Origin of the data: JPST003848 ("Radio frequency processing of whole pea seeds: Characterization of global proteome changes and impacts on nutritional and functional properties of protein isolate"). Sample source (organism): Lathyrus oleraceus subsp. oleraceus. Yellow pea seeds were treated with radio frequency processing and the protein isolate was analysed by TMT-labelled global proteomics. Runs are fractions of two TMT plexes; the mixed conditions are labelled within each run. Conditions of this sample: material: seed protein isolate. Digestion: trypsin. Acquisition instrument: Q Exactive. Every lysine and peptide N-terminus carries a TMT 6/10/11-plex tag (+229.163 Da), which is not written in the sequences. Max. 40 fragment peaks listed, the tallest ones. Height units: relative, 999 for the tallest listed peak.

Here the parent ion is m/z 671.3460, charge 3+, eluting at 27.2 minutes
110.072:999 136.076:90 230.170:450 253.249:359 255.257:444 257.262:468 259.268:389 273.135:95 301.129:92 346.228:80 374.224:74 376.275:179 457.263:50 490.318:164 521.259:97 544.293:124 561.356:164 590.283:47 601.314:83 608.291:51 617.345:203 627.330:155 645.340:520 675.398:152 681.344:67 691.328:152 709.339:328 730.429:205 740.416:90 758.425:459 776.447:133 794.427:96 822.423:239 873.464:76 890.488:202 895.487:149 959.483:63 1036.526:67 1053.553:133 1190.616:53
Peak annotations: imm(H) (110.072) | imm(Y) (136.076) | tag ion (230.170) | internal HY-CO (273.135) | internal HY (301.129) | a2 (346.228) | b2 (374.224) | y1 (376.275) | b3-CH4SO (457.263) | y2 (490.318) | b3 (521.259) | b4-CH4SO (544.293) | y3 (561.356) | b4-H2O (590.283) | b4 (608.291) | b5-CH4SO (645.340) | y4 (675.398) | a5 (681.344) | b5-H2O (691.328) | b5 (709.339) | b6-CH4SO (758.425) | y5 (776.447) | a6 (794.427) | b6 (822.423) | y6-NH3 (873.464) | y6 (890.488) | b7-CH4SO (895.487) | b7 (959.483) | y7-NH3 (1036.526) | y7 (1053.553) | y8 (1190.616)
Possible sequences: {"GSM(ox)STIHYNTNANK": "secure"}
Elemental formula: C79[13C]8H140N22[15N]2O28S; Mass error: -1.8 ppm; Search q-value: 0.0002; Measured neutral mass: 2011.016 Da; Order not fixed by the main ion series: G1-S2